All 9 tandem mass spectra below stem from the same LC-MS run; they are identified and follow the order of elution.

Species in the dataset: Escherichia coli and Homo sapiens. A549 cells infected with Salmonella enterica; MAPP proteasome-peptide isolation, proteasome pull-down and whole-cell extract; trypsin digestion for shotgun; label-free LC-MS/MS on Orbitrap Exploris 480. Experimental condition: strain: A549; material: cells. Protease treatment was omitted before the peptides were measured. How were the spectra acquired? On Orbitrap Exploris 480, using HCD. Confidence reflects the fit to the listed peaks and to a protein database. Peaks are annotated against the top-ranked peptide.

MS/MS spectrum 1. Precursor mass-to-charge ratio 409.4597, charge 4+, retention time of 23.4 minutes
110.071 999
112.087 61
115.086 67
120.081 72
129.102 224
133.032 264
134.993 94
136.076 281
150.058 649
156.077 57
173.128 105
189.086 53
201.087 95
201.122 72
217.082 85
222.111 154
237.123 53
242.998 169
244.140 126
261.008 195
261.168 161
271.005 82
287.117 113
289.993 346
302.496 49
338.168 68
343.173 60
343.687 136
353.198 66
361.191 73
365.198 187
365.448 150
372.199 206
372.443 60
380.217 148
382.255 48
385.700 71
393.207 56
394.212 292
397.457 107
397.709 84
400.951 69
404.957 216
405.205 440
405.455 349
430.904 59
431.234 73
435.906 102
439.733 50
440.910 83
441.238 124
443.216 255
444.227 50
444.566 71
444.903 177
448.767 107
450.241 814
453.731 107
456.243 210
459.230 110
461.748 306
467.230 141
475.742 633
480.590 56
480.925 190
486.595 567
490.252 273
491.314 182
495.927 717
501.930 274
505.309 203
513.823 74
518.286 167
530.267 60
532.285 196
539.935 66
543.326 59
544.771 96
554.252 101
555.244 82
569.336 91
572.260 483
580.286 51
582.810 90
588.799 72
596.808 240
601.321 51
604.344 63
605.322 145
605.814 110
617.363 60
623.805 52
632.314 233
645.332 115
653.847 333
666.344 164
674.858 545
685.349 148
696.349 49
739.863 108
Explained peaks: imm. H at 110.071, imm. R-NH3 at 112.087, imm. Y at 136.076, y1 at 150.058, y3++ at 222.111, b2 at 244.140, y2 at 287.117, y5++ at 343.173, b6++ at 343.687, b3 at 372.199, b7-NH3++ at 385.700, b7++ at 394.212, precursor-H2O++++ at 404.957, precursor-NH3++++ at 405.205, precursor-NH3++++ isotope at 405.455, a4 at 431.234, y3 at 443.216, b11+++ at 450.241, b4 at 459.230, b8-NH3++ at 467.230, b8++ at 475.742, b12+++ at 495.927, b5 at 530.267, b9++ at 532.285, y8-NH3++ at 544.771, y4-H2O at 554.252, y4 at 572.260, y9-NH3++ at 580.286, y9++ at 588.799, b10++ at 596.808, y10-NH3++ at 623.805, y10++ at 632.314, b11-NH3++ at 666.344, b11++ at 674.858, y5 at 685.349, y11++ at 696.349, y12++ at 739.863
Rank 1: RSQSARTYLERHM
How sure: 99%
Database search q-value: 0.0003 | Species: Homo sapiens | Order taken from the database: none

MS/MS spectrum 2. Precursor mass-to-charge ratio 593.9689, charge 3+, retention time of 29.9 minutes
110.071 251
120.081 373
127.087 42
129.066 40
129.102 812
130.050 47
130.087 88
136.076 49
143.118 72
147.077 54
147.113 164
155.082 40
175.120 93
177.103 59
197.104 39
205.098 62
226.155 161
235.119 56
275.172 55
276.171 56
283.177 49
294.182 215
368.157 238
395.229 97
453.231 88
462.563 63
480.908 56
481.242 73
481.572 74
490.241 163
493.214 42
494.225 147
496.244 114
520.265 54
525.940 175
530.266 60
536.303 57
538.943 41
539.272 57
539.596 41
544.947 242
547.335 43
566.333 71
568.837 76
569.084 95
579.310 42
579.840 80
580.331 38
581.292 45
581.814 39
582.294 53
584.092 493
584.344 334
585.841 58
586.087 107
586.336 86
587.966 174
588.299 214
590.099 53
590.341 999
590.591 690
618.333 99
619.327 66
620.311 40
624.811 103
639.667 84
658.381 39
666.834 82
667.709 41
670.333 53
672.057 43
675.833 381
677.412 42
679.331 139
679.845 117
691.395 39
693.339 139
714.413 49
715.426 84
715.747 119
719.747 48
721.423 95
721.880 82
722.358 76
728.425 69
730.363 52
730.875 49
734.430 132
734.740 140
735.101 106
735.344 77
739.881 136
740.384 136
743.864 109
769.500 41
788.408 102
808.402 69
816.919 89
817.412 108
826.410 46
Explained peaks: imm. H at 110.071, imm. F at 120.081, y1-H2O at 129.102, y1-NH3 at 130.087, y1 at 147.113, a2 at 177.103, b2 at 205.098, y2-H2O at 276.171, int(GPK) at 283.177, y2 at 294.182, y3 at 395.229, y15+++ at 525.940, y16+++ at 544.947, b12++ at 581.292, precursor-H2O+++ at 587.966, precursor-NH3+++ at 588.299, y5 at 619.327, b13++ at 624.811, y13-H2O++ at 666.834, y13++ at 675.833, b14++ at 693.339, y14-H2O++ at 730.875, b15-NH3++ at 735.344, y14++ at 739.881, y14++ isotope at 740.384, b15++ at 743.864, y15++ at 788.408, y16++ at 816.919
Rank 1: FGPKGFGRGGAESHTFK
How sure: 99%
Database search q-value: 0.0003 | Species: Homo sapiens | Order taken from the database: G5-E12

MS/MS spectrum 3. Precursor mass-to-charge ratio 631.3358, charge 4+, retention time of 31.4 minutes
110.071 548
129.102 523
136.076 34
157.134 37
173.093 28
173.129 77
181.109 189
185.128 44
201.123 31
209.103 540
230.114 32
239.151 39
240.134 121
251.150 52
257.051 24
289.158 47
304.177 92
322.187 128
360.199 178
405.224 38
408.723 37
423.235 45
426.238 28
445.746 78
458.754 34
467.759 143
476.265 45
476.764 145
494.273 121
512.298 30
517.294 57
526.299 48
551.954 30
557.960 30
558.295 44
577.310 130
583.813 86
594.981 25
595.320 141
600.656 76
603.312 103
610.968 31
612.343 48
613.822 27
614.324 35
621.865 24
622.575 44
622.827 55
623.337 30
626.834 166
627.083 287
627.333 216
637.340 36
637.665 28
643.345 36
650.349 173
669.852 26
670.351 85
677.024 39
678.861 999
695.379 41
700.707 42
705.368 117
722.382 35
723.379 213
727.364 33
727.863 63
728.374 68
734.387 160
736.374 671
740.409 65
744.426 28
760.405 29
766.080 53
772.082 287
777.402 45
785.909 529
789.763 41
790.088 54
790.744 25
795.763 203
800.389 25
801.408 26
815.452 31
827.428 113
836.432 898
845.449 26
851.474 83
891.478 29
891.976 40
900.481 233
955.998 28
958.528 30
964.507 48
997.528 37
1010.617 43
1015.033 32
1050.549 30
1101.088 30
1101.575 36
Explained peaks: imm. H at 110.071, int(AI-CO) at 157.134, int(TA) at 173.093, int(TV-CO) at 173.129, a2 at 181.109, int(AI) at 185.128, int(TV) at 201.123, b2 at 209.103, int(TQ) at 230.114, b6-H2O++ at 289.158, b3-H2O at 304.177, b3 at 322.187, y4 at 360.199, b4-H2O at 405.224, b4 at 423.235, b8++ at 426.238, b9-H2O++ at 467.759, b5-H2O at 476.265, b9++ at 476.764, b5 at 494.273, b10-H2O++ at 517.294, b10++ at 526.299, y16+++ at 557.960, y16+++ isotope at 558.295, b6-H2O at 577.310, b11++ at 583.813, b6 at 595.320, y17+++ at 600.656, b12-H2O++ at 603.312, precursor-H2O++++ at 626.834, precursor-NH3++++ at 627.083, precursor-NH3++++ isotope at 627.333, y18+++ at 643.345, y12++ at 650.349, y13-H2O++ at 669.852, y13-NH3++ at 670.351, y19+++ at 677.024, y13++ at 678.861, a7 at 695.379, y20+++ at 700.707, b7-H2O at 705.368, b7 at 723.379, y14-H2O++ at 727.364, y14-NH3++ at 727.863, y21+++ at 734.387, y14++ at 736.374, y22+++ at 772.082, y15-NH3++ at 777.402, y15++ at 785.909, y23+++ at 795.763, y16-H2O++ at 827.428, y16++ at 836.432, b8 at 851.474, y17-H2O++ at 891.478, y17-H2O++ isotope at 891.976, y17++ at 900.481, y18-NH3++ at 955.998, y18++ at 964.507, y19++ at 1015.033, y20++ at 1050.549, b21-H2O++ at 1101.575
Rank 1: HAITATQKTVDGPSGKLWRDGRGA
How sure: 99%
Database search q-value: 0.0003 | Species: Homo sapiens | Order taken from the database: P13-D20, G21-A24

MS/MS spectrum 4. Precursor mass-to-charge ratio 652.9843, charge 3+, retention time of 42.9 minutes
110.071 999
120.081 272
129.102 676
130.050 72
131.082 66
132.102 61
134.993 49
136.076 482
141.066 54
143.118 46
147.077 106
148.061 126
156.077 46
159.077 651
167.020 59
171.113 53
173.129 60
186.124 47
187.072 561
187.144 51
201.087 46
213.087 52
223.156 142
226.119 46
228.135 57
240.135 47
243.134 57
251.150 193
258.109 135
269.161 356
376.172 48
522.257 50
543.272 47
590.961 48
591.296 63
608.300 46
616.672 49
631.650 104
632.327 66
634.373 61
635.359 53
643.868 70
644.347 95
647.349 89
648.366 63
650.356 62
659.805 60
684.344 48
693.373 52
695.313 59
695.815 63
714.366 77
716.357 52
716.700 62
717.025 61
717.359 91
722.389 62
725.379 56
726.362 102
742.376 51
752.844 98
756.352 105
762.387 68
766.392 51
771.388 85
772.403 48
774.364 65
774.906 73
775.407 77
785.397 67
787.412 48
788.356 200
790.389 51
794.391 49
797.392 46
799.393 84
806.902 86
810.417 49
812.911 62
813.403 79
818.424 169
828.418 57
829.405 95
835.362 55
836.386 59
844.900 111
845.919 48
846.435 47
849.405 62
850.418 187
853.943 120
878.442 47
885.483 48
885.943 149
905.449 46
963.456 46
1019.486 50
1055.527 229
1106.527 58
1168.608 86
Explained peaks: imm. H at 110.071, y1 at 132.102, imm. Y at 136.076, a2 at 159.077, b2 at 187.072, int(LN) at 228.135, y2-H2O at 251.150, b3 at 258.109, y2 at 269.161, y15+++ at 590.961, y15+++ isotope at 591.296, precursor-CH4SO+++ at 631.650, y12-CH4SO++ at 693.373, b12++ at 695.815, y6 at 714.366, y12-H2O++ at 716.357, y12++ at 725.379, b13++ at 752.844, b7-H2O at 774.364, y13-CH4SO++ at 774.906, y13-CH4SO++ isotope at 775.407, b14++ at 788.356, y13++ at 806.902, y14-CH4SO++ at 818.424, b15-NH3++ at 836.386, b15++ at 844.900, y14++ at 850.418, y15-CH4SO++ at 853.943, y15++ at 885.943, b8 at 905.449, b9 at 1019.486, b10 at 1106.527
Rank 1: DAASYQRLNSHM[Oxidation]NALHL
How sure: 99%
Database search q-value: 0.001 | Species: Homo sapiens | Order taken from the database: D1-A2, Q6-L8

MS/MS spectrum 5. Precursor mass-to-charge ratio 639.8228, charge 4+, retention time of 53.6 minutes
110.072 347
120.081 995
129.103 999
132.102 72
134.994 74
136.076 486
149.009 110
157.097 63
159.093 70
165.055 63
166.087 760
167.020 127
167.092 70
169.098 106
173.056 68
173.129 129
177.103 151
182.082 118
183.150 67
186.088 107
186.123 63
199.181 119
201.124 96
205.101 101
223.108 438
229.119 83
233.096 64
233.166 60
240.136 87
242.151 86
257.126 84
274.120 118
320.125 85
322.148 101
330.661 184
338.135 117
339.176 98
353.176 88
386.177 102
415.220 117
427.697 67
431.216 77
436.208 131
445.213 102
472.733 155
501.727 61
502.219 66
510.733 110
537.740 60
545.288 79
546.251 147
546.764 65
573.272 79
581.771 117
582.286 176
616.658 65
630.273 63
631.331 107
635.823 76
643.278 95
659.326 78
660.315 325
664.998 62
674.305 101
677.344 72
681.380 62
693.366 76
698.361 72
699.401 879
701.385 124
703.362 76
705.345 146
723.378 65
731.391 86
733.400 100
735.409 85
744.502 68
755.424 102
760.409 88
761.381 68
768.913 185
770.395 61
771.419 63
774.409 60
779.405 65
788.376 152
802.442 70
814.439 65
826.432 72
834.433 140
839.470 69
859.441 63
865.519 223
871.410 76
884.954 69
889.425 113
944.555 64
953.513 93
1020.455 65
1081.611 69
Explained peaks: imm. F at 120.081, y1 at 166.087, y1 isotope at 167.092, int(DG) at 173.056, int(AN) at 186.088, int(ID-CO) at 201.124, int(TM-CO) at 205.101, y2 at 223.108, int(ID) at 229.119, int(TM) at 233.096, int(AAN) at 257.126, y3-H2O at 320.125, b5-NH3++ at 322.148, b5++ at 330.661, y3 at 338.135, b6-NH3++ at 386.177, b7-H2O++ at 436.208, b7++ at 445.213, b8-H2O++ at 501.727, b8-NH3++ at 502.219, b8++ at 510.733, b9-NH3++ at 537.740, b4 at 545.288, b9++ at 546.251, b15+++ at 573.272, b10++ at 581.771, b11-NH3++ at 630.273, b5-NH3 at 643.278, b5 at 660.315, b17+++ at 664.998, b12++ at 674.305, y6-H2O at 693.366, y13++ at 733.400, y14-NH3++ at 760.409, y14++ at 768.913, b6 at 788.376, y15++ at 834.433, y7 at 839.470, b7-H2O at 871.410, y16++ at 884.954, b7 at 889.425, y8 at 953.513, b8 at 1020.455, y9 at 1081.611
Rank 1: KREMDQTMAANAQKNKFLIDGF
How sure: 99%
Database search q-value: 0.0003 | Species: Homo sapiens | Order taken from the database: K1-M4, N11-A12, K16-F17

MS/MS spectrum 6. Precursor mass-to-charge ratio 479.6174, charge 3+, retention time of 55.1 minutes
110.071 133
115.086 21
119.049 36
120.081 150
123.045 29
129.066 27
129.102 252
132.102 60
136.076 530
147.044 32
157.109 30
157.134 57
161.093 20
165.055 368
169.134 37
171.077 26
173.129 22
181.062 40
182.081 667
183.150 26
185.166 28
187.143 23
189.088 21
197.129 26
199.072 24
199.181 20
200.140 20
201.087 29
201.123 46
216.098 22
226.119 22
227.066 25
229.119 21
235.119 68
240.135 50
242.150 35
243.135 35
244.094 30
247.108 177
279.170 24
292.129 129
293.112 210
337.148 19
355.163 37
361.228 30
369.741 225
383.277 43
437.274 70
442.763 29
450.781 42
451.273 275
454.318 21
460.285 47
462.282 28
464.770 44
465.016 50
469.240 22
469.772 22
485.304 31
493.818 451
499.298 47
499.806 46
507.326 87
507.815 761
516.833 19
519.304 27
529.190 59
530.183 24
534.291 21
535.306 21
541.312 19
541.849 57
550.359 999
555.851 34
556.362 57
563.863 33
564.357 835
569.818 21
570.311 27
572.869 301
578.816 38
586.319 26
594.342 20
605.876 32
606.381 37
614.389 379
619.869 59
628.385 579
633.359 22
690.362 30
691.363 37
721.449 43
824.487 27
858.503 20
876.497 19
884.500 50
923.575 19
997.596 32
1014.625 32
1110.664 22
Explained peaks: imm. Y at 136.076, y1 at 182.081, int(LQ) at 242.150, y2-H2O at 292.129, y2-NH3 at 293.112, b6-NH3++ at 361.228, b6++ at 369.741, b3 at 383.277, b7-NH3++ at 442.763, b7++ at 451.273, b4 at 454.318, b8-NH3++ at 499.298, b8++ at 507.815, b9++ at 564.357, b10-NH3++ at 619.869, b10++ at 628.385, b6-NH3 at 721.449, b8-NH3 at 997.596, b8 at 1014.625
Rank 1: RLIAQRYLLQY
How sure: 99%
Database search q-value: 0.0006 | Species: Homo sapiens | Order taken from the database: R1-I3, Q5-R6

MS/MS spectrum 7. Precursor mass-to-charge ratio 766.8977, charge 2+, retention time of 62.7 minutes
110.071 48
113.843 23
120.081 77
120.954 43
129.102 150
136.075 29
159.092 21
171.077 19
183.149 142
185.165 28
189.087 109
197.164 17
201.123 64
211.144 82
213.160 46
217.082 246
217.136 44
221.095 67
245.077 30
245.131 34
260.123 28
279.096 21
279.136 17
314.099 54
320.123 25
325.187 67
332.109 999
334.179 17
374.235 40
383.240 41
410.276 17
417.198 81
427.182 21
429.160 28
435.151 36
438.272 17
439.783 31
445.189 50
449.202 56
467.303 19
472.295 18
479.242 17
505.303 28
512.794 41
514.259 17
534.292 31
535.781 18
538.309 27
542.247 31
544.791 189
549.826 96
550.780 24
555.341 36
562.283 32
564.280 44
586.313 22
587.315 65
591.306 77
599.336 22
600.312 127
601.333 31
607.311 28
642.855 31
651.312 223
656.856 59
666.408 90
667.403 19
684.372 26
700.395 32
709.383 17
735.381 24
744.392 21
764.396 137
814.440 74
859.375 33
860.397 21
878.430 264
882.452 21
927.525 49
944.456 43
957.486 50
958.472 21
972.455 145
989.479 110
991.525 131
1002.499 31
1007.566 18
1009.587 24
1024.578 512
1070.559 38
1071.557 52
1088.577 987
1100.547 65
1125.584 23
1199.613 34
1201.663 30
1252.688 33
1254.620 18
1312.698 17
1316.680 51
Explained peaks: imm. F at 120.081, y2 at 221.095, b3 at 320.123, y3 at 334.179, b4 at 435.151, y10++ at 549.826, b10++ at 550.780, b11-H2O++ at 591.306, b11++ at 600.312, b12++ at 656.856, y13++ at 709.383, b8 at 859.375, a9 at 944.456, b9 at 972.455, b10 at 1100.547, b11 at 1199.613, b12 at 1312.698
Rank 1: DGFDPRGNIKVLMA
How sure: 90%
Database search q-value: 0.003 | Species: Homo sapiens | Order taken from the database: G2-F3, P5-N8, M13-A14

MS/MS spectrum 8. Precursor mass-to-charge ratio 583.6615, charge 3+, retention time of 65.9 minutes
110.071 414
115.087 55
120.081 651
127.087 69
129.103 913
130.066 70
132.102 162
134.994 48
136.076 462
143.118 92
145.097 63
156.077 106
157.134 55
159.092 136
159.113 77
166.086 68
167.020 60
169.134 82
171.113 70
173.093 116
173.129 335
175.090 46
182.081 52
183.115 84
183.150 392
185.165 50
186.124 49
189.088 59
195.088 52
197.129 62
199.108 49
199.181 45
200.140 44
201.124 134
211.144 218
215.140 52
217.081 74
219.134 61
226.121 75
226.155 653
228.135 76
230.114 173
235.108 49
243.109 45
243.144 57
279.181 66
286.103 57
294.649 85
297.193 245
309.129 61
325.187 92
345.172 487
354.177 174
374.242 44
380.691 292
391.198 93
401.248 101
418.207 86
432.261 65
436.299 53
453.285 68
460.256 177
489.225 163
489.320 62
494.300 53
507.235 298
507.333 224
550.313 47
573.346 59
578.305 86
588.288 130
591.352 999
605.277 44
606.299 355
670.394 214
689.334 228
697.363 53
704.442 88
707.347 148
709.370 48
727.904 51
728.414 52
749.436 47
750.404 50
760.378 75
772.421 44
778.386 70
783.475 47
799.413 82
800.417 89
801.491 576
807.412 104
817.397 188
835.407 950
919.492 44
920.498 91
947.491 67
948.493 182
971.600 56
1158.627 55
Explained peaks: imm. H at 110.071, y1 at 132.102, imm. Y at 136.076, int(GL-CO) at 143.118, int(TA-CO) at 145.097, int(GL) at 171.113, int(TA) at 173.093, int(TV-CO) at 173.129, int(LP-CO) at 183.150, b2 at 195.088, int(PT) at 199.108, int(KA) at 200.140, int(TV) at 201.124, int(LP) at 211.144, int(PK) at 226.155, int(TAG) at 230.114, int(AY) at 235.108, b7-H2O++ at 294.649, int(PKA) at 297.193, b4 at 309.129, b8-H2O++ at 345.172, b8++ at 354.177, b9-H2O++ at 380.691, y7++ at 401.248, b10++ at 418.207, int(PKAY) at 460.256, b6-H2O at 489.225, y4 at 494.300, b6 at 507.235, int(PLPKA) at 507.333, a7 at 578.305, b7-H2O at 588.288, y5 at 591.352, b7 at 606.299, int(PLPKAY) at 670.394, b8-H2O at 689.334, y6 at 704.442, b8 at 707.347, b16++ at 727.904, y15++ at 749.436, b9-H2O at 760.378, b9 at 778.386, y7 at 801.491, a10 at 807.412, b10-H2O at 817.397, b10 at 835.407, a11 at 920.498, b11 at 948.493, y9 at 971.600, b13 at 1158.627
Rank 1: HGGGPTVTAGLPLPKAYI
How sure: 99%
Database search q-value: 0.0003 | Species: Homo sapiens | Order taken from the database: H1-G2, P5-T6, K15-A16

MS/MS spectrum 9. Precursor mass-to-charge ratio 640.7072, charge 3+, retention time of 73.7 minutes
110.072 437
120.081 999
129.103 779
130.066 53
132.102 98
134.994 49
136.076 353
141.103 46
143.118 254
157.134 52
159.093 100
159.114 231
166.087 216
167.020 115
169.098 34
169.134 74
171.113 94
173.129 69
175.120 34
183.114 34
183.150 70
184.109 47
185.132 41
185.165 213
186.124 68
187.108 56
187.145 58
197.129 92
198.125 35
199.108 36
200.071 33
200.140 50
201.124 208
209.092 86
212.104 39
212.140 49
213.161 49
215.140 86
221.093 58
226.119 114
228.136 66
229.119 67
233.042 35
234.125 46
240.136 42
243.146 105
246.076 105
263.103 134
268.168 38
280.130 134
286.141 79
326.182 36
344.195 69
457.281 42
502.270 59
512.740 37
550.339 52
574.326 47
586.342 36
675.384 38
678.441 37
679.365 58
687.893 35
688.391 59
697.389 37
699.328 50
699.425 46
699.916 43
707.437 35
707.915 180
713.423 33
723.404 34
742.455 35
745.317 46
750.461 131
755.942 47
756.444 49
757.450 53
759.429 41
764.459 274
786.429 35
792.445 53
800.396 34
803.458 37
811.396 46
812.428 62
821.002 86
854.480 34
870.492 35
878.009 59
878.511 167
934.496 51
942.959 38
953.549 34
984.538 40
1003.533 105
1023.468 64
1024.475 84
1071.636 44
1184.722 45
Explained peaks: imm. F at 120.081, y1 at 166.087, b2-NH3 at 226.119, b2 at 243.146, y2-NH3 at 263.103, y2 at 280.130, b3-H2O at 326.182, b3 at 344.195, b4 at 457.281, b5-H2O at 586.342, b6 at 675.384, b13++ at 707.915, b14-NH3++ at 755.942, b14-NH3++ isotope at 756.444, b14++ at 764.459, b15++ at 821.002
Rank 1: NKTIFAKVDRLAGIINF
How sure: 98%
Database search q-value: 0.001 | Species: Homo sapiens | Order taken from the database: N1-K2, F5-A6, K7-G13